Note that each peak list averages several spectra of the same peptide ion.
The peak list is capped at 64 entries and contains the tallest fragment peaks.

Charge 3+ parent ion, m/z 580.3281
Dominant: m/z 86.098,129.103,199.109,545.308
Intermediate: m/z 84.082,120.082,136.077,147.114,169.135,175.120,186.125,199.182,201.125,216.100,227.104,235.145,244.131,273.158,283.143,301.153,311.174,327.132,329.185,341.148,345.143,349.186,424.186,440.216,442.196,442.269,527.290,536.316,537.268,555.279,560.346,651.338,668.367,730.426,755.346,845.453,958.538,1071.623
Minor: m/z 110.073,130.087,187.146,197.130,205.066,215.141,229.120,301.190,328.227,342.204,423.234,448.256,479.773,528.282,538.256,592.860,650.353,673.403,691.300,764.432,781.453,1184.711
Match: PENTLILIDGKPVSSR
Posterior probability: 0.99
PTMs: none | Calculated monoisotopic mass: 1737.9625 Da | Protein: Ferrienterobactin receptor (fepA, P05825) | Position in protein: 101-116 | Order not fixed by the main ion series: P1-E2
Peak labels: imm(K-NH3) (84.082), imm(L/I) (86.098), internal PV-CO (169.135), y1 (175.120), internal GK (186.125), internal TL-CO (187.146), internal PV (197.130), a2 (199.109), internal ID-CO (201.125), internal TL (215.141), internal NT (216.100), b2 (227.104), internal ID (229.120), y5²⁺ (273.158), internal DGK (301.153), internal NTL-H2O (311.174), internal ENT-H2O (327.132), internal TLI (328.227), internal NTL (329.185), b3 (341.148), internal LID (342.204), internal ENT (345.143), y3 (349.186), y8²⁺ (423.234), b4-H2O (424.186), b4 (442.196), internal NTLI (442.269), y4 (448.256), y9²⁺ (479.773), a5 (527.290), y5-NH3 (528.282), y10²⁺ (536.316), b5-H2O (537.268), b5-NH3 (538.256), y5 (545.308), b5 (555.279), y11²⁺ (592.860), b6-H2O (650.353), b6-NH3 (651.338), b6 (668.367), y6 (673.403), y7 (730.426), b7-NH3 (764.432), b7 (781.453), y8 (845.453), y9 (958.538), y10 (1071.623), y11 (1184.711)

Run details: Material from Escherichia coli was analysed. Fragmentation = HCD.